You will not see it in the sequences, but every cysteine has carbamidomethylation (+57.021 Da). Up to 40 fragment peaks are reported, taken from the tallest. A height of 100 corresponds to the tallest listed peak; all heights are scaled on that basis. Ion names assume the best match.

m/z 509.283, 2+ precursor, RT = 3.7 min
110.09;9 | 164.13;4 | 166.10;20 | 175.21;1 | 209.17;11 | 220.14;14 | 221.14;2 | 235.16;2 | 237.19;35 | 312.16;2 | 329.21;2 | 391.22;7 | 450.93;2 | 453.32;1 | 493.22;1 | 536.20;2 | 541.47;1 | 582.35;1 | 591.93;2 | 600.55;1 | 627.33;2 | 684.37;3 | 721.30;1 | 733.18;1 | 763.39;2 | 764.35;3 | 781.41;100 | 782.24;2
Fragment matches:
y3 329.21
y7 684.37
y8 781.41
b2 237.19
b4 391.22
y8-NH3 764.35
b2-NH3 220.14
a2 209.17
imm. H 110.09
y8+i 782.24
Candidates:
1. VHPGGLQGPR	99%
Calculated mass: 1016.5516 Da; Share of listed intensity explained: 79%; Backbone bonds with an ion: 4 of 9; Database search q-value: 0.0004; Neutral mass: 1016.551 Da

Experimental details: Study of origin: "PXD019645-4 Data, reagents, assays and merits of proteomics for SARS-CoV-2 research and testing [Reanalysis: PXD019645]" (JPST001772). Spectral libraries for DIA and PRM assays of viral proteins were also generated. Digestion protease: trypsin. Mass spectrometer used: Orbitrap Fusion Lumos. Expect fragment mass errors of up to 0.5 m/z.